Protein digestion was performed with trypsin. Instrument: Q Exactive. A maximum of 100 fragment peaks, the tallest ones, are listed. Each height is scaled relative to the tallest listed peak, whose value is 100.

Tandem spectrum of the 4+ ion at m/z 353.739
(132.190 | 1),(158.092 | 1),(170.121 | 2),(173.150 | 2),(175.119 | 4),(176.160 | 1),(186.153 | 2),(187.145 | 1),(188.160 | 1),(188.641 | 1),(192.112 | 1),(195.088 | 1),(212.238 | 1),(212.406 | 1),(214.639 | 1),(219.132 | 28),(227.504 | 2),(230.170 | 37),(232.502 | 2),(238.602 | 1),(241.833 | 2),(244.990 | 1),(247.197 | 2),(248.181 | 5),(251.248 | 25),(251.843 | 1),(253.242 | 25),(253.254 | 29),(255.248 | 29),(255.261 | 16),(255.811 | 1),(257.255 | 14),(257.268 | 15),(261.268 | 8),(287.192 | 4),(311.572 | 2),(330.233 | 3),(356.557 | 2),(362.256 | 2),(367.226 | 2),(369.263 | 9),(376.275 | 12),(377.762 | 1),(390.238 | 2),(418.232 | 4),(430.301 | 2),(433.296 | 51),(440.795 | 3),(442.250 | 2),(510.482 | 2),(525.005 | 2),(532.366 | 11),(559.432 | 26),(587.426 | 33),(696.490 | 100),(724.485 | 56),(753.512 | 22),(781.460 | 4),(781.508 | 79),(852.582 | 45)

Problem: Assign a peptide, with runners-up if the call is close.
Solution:
1) [TMT6plex]-K[TMT6plex]HGVVGK[TMT6plex] 99%

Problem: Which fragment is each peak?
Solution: 376.275 (y1+ +K[TMT6plex]), 188.641 (y1++), 433.296 (y2+ +G), 532.366 (y3+ +V), 587.426 (b1+ +[TMT6plex]-K[TMT6plex]), 724.485 (b2+ +H), 781.508 (b3+ +G), 440.795 (b4++ +V), 559.432 (a1+), 696.490 (a2+), 753.512 (a3+), 195.088 (int. HG), 230.170 (tag ion)

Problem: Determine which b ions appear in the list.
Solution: b1, b2, b3 and b4.

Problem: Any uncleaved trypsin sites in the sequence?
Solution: Missed cleavages: 1; C-terminal to K1.

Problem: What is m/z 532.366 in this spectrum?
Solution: The m/z 532.366 peak is y3+, meaning the last 3 residues (VGK), charge 1+.

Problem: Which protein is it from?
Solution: Aconitate hydratase (KIW84_057354, A0A9D5ANQ8, Pisum sativum), residues 370 to 376 (shared; other genes: 3).